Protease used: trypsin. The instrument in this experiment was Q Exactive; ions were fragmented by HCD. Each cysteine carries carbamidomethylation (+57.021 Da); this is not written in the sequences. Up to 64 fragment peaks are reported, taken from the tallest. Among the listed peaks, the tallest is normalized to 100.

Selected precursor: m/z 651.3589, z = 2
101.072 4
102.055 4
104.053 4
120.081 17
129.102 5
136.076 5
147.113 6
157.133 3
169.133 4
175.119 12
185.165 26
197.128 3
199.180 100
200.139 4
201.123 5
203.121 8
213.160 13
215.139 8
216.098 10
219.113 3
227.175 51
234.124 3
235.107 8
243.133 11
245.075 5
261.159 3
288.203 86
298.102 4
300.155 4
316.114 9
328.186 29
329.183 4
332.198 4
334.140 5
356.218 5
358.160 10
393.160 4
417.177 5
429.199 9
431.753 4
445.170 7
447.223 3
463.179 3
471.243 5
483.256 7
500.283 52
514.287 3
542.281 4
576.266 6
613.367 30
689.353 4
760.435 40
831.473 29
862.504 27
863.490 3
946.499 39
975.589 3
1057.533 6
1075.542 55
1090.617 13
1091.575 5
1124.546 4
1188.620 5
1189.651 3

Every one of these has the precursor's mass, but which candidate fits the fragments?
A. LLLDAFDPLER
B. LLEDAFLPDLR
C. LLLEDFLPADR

B
b and y ion matches: 4 for A, 14 for B and 4 for C.

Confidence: very strong
Peak annotations: {"102.055": "imm. E", "120.081": "imm. F", "175.119": "y1", "199.180": "a2", "215.139": "internal-LE-CO", "219.113": "internal-AF", "227.175": "b2", "243.133": "internal-LE", "245.075": "internal-ED", "261.159": "internal-FL", "288.203": "y2", "298.102": "internal-EDA-H2O", "316.114": "internal-EDA", "332.198": "internal-AFL", "334.140": "internal-DAF", "356.218": "b3", "358.160": "internal-LED", "429.199": "internal-LEDA", "447.223": "internal-DAFL", "463.179": "internal-EDAF", "471.243": "b4", "483.256": "y4-NH3", "500.283": "y4", "514.287": "a5", "542.281": "b5", "613.367": "y5", "689.353": "b6", "760.435": "y6", "831.473": "y7", "946.499": "y8", "1057.533": "y9-H2O", "1075.542": "y9", "1188.620": "y10"}